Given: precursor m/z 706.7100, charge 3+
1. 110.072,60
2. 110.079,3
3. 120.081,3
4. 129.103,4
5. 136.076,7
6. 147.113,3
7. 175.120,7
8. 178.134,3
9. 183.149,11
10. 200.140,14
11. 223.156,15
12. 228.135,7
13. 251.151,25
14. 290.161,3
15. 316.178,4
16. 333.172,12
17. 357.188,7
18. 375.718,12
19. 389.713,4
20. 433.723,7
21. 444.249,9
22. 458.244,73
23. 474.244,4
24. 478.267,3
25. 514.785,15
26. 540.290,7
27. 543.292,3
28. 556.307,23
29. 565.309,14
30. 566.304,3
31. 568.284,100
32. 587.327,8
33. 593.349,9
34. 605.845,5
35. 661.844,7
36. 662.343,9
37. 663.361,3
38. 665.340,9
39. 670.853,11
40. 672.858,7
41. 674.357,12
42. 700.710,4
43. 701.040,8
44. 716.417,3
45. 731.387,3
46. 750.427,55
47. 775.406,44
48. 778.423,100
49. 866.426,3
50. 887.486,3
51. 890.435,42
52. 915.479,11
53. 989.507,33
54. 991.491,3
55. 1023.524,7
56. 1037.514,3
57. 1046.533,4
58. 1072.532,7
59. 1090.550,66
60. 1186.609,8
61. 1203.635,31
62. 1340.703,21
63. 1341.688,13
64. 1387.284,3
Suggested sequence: REAPNPIHLTVDTSLQNGR
Posterior probability: 99%
Modified residues: none | Theoretical neutral mass: 2117.0978 Da | Error: +4.9 ppm | Explained intensity: 85% | Observed mass: 2117.108 Da | Residues the ladder does not order: R1-A3, P4-N5, Q16-G18
Peak annotations: 175.120 [y1]; 474.244 [y4]; 587.327 [y5]; 674.357 [y6]; 775.406 [y7]; 890.435 [y8]; 989.507 [y9]; 1090.550 [y10]; 1203.635 [y11]; 1340.703 [y12]; 670.853 [y12^2]; 357.188 [b3]; 568.284 [b5]; 665.340 [b6]; 333.172 [b6^2]; 778.423 [b7]; 389.713 [b7^2]; 915.479 [b8]; 458.244 [b8^2]; 514.785 [b9^2]; 565.309 [b10^2]; 1072.532 [y10-H2O]; 1186.609 [y11-NH3]; 661.844 [y12-H2O^2]; 662.343 [y12-NH3^2]; 556.307 [b10-H2O^2]; 605.845 [b11-H2O^2]; 663.361 [b12-H2O^2]; 540.290 [a5]; 750.427 [a7]; 887.486 [a8]; 700.710 [prec-H2O^3]; 701.040 [prec-NH3^3]; 223.156 [internal-IH-CO]; 251.151 [internal-IH]; 110.072 [imm H]

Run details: Sampled organism(s): Homo sapiens. Fragment ions were generated by HCD.